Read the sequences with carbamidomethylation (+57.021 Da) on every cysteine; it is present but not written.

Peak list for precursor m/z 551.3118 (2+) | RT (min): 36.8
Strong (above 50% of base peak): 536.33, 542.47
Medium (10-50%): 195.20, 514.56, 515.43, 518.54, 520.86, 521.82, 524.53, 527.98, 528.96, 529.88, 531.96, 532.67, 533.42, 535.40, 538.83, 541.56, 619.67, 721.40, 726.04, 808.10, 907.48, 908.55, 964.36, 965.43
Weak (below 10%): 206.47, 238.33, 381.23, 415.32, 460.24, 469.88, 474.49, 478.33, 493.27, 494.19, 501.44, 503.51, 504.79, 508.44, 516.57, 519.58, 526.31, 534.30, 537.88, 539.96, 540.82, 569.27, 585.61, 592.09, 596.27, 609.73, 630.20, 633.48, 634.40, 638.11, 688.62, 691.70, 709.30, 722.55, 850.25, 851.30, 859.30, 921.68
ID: HGGESVAAVLR[+6.0201]
P(correct): 99%
Formula: C40[13C]6H78N16O15
Calculated mass: 1100.6034 Da
Matched intensity: 38%
Bond coverage: 8 of 10
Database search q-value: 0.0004
Protein's organism: Mus musculus
Peak assignments: b2 at 195.20 | b4 at 381.23 | y5 at 535.40 | p-H2O^2+ at 542.47 | y6 at 634.40 | b7 at 638.11 | b8 at 709.30 | y7 at 721.40 | y7 M+1 at 722.55 | y8 at 850.25 | y8 M+1 at 851.30 | y9 at 907.48 | y9 M+1 at 908.55 | y10 at 964.36 | y10 M+1 at 965.43

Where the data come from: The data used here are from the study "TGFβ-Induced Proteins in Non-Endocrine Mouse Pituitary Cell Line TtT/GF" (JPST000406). Sampled organism(s): Mus musculus. Recorded for this sample: strain: TtT/GF; material: cultured cells; silac mix: vehicle (light) and SB431542 TGFβ receptor I inhibitor (heavy); fraction: fraction 13. Digestion enzyme: trypsin. MS instrument: LTQ Orbitrap. Fragments were measured at unit resolution, so match them within 0.5 m/z.